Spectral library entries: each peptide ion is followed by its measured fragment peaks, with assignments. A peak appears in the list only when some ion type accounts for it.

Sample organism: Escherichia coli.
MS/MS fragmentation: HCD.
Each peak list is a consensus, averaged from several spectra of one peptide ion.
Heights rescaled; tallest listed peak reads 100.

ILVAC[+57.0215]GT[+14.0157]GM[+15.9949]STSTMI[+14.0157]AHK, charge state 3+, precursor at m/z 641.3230
199.180 (100.0) a2
227.175 (81.1) b2
355.208 (33.4) y3
147.113 (29.5) y1
284.172 (24.5) y2
801.424 (19.9) y7
989.505 (18.3) y9
266.161 (16.8) y2-H2O
482.308 (14.3) y4
1193.566 (12.1) y11
783.421 (11.1) y7-H2O
902.475 (10.1) y8
1129.564 (9.9) y11-CH4SO
714.395 (8.7) y6
754.340 (7.7) y14-H2O²⁺
326.243 (7.5) b3
613.348 (7.0) y5
597.286 (6.2) y11²⁺
Match probability: 99%

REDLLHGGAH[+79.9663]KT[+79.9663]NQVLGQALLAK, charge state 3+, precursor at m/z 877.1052
218.150 (100.0) y2
401.177 (83.7) b3
764.403 (80.6) b6
813.517 (77.5) y8
331.233 (76.8) y3
949.482 (71.8) b9
700.434 (65.1) y7
627.345 (56.6) b5
912.585 (40.2) y9
444.317 (36.7) y4
1154.688 (32.0) y11
921.489 (30.4) a9
515.355 (29.3) y5
514.260 (26.8) b4
1040.646 (19.9) y10
475.245 (19.8) b9²⁺
821.424 (19.1) b7
200.139 (19.0) y2-H2O
257.124 (16.1) internal-GQA
Match probability: 99%

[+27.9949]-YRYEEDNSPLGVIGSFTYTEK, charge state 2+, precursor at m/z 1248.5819
884.343 (100.0) b6
377.203 (97.2) y3
932.439 (79.9) y8
129.103 (65.0) y1-H2O
540.267 (63.2) y4
147.113 (62.5) y1
1085.421 (60.5) b8
641.315 (57.8) y5
1451.648 (56.2) b12
258.145 (54.6) y2-H2O
136.076 (52.4) imm. Y
1045.522 (49.8) y9
1564.736 (46.2) b13
120.081 (45.1) imm. F
1352.577 (40.9) b11
1423.655 (39.5) a12
130.087 (37.0) y1-NH3
276.156 (34.2) y2
1295.555 (33.2) b10
1536.745 (32.5) a13
348.164 (30.9) b2
640.274 (29.4) b4
1057.420 (29.0) a8
788.383 (28.9) y6
998.381 (26.0) b7
769.314 (25.6) b5
265.118 (22.3) internal-TY
183.150 (20.8) internal-PL-CO
875.414 (20.7) y7
1201.617 (20.4) y11
237.124 (19.1) internal-TY-CO
1411.752 (18.7) y13
1267.562 (17.9) a10
1621.746 (17.3) b14
247.108 (15.9) internal-TY-H2O
268.166 (15.7) internal-PLG
393.178 (15.0) internal-GSFT
522.255 (14.1) y4-H2O
1067.406 (13.9) b8-H2O
1612.831 (12.4) y15
639.278 (12.1) b10-H2O²⁺
676.792 (11.9) b11²⁺
1708.783 (11.8) b15
211.144 (11.7) internal-PL
359.195 (11.4) y3-H2O
Match probability: 99%

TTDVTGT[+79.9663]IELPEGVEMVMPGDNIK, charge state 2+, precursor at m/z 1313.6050
643.340 (100.0) y6
774.379 (28.7) y7
374.239 (24.1) y3
318.129 (14.5) b3
384.151 (11.0) internal-PGDN
497.235 (10.9) internal-PGDNI
873.448 (9.4) y8
300.118 (4.3) b3-H2O
1515.718 (4.2) y14
270.108 (4.0) internal-PGD
658.306 (3.5) b7-H3PO4
1628.800 (3.5) y15
626.316 (3.1) y6-NH3
1004.485 (3.0) y9
260.197 (3.0) y2
489.268 (2.9) y4
557.256 (2.9) b6-H2O
472.238 (2.8) y4-NH3
518.245 (2.8) b5
1289.621 (2.8) y12
Match probability: 95%

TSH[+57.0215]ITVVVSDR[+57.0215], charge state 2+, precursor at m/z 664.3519
110.072 (100.0) imm. H
383.167 (74.1) b3
365.157 (41.6) b3-H2O
579.289 (16.8) b5-H2O
496.252 (14.5) b4
468.257 (14.0) a4
795.435 (13.8) b7
696.366 (13.4) b6
597.299 (12.5) b5
678.356 (11.4) b6-H2O
894.507 (10.6) b8
767.430 (8.4) a7
Match probability: 95%